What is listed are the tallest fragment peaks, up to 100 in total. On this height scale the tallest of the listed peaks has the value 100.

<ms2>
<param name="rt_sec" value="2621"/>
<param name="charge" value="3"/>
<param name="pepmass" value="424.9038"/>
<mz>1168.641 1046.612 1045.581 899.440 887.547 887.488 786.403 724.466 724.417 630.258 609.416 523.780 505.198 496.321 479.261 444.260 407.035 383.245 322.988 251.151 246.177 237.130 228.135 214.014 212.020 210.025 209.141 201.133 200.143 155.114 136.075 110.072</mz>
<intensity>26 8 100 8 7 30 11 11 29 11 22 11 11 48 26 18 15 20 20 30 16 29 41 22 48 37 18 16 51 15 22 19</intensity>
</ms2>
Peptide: NIGTYDIIHVK (near certain, 99%)
Mods: none
Molecular formula: C58H93N15O17
Calculated mass: 1271.6874 Da
Precursor mass error: +1.7 ppm
Bond coverage: 6 of 10
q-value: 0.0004
Residues the ladder does not order: N1-I2, G3-T4, Y5-D6, V10-K11
Explained peaks: H immonium 110.07, Y immonium 136.08, a2+ 200.14, b2+ 228.14, y2+ 246.18, internal IH 251.15, y3+ 383.25, y7++ 444.26, y4+ 496.32, y5+ 609.42, y7+ 887.49, y9+ 1045.58

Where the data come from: The proteins underwent trypsin digestion.